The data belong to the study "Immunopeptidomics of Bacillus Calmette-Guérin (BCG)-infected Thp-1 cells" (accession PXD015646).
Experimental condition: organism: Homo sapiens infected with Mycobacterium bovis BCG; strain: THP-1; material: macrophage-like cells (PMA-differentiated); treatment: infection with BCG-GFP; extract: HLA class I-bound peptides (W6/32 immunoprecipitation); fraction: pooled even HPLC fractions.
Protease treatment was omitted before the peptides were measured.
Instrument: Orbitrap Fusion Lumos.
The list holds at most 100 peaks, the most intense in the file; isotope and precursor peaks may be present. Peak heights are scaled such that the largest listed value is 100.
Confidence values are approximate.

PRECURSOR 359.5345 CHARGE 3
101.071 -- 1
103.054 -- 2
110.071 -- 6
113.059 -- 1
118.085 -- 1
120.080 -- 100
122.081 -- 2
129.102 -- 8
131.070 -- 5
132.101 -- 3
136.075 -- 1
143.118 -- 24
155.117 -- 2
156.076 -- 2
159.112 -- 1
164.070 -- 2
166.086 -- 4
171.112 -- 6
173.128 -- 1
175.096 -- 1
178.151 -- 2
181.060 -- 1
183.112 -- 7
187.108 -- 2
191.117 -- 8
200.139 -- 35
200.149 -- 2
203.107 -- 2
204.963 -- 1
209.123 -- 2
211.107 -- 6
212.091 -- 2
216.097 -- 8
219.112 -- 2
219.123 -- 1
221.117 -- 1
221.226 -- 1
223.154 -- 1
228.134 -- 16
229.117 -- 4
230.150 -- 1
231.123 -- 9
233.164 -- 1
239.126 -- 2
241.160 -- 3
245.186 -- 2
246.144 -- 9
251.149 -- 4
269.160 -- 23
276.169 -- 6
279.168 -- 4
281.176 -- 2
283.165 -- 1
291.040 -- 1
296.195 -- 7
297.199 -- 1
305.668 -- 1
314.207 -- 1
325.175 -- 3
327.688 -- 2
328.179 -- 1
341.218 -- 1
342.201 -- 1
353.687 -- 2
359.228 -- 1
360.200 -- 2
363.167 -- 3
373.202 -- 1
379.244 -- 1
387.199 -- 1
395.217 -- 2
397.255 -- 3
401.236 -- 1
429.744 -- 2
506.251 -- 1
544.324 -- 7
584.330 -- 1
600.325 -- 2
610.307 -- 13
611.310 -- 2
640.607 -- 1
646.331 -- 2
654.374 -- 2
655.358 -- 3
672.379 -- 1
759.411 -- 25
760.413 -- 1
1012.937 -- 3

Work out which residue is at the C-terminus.
Leucine or isoleucine, written L/I.

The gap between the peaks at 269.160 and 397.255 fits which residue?
The residue mass of lysine (K) is 128.095, which matches the gap of 128.095.

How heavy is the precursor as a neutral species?
Take the m/z, subtract 1.00728, multiply what remains by 3, and you get 1075.582 Da.

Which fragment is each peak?
132.101 is y1; 269.160 is y2; 397.255 is y3; 544.324 is y4; 672.379 is y5; 759.411 is y6; 429.744 is y7^2; 219.112 is b2; 251.149 is y2-H2O; 379.244 is y3-H2O; 655.358 is y5-NH3; 328.179 is y5-NH3^2; 387.199 is b4-H2O; 191.117 is a2; 143.118 is int AV-CO; 159.112 is int VS-CO; 171.112 is int AV; 187.108 is int VS; 216.097 is int SQ; 276.169 is int FK; 363.167 is int SQF; 101.071 is immonium Q; 110.071 is immonium H; 120.080 is immonium F; 760.413 is y6+i

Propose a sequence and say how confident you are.
FAVSQFKHL - 99%